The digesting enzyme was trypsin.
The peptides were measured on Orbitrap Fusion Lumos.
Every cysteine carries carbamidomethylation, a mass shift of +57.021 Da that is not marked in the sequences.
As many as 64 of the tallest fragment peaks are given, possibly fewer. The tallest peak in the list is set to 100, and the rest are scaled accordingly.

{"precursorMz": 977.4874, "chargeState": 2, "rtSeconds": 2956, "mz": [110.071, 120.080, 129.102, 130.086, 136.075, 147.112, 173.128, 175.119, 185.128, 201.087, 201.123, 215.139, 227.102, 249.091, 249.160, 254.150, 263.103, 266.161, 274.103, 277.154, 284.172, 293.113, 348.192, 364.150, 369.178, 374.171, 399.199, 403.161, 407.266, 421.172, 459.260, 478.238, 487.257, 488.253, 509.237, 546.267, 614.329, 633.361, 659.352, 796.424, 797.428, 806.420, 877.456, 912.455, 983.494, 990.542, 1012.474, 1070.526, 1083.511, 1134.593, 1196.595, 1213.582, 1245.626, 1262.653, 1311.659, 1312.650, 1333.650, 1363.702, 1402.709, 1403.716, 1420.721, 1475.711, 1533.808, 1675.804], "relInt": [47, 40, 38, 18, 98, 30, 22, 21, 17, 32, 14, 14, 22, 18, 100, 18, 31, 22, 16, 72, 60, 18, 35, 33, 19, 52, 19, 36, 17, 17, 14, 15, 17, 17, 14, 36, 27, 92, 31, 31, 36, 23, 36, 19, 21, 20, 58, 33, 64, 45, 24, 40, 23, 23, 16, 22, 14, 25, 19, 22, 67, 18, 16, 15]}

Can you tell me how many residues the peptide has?
18 residues long.

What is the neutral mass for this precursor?
The expression (m/z − 1.00728) × 2 evaluates to 1952.960 Da.

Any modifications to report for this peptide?
Yes. The peptide carries the following: deamidation on N2.

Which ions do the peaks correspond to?
| m/z | ion |
|---|---|
| 110.071 | immonium H |
| 120.080 | immonium F |
| 129.102 | y1-H2O |
| 130.086 | y1-NH3 |
| 147.112 | y1 |
| 263.103 | b2 |
| 266.161 | y2-H2O |
| 274.103 | int. N(+0.98)GT |
| 284.172 | y2 |
| 399.199 | y3 |
| 403.161 | b4-H2O |
| 421.172 | b4 |
| 546.267 | y4 |
| 659.352 | y5 |
| 806.420 | y6 |
| 877.456 | y7 |
| 990.542 | y8 |
| 1134.593 | y10 |
| 1245.626 | y11-NH3 |
| 1262.653 | y11 |
| 1363.702 | y12 |
| 1402.709 | y13-H2O |
| 1403.716 | y13-H2O M+1 |
| 1420.721 | y13 |
| 1533.808 | y14 |

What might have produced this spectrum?
FN(+0.98)GTLGTQGSLAFLFDHK, probability 98%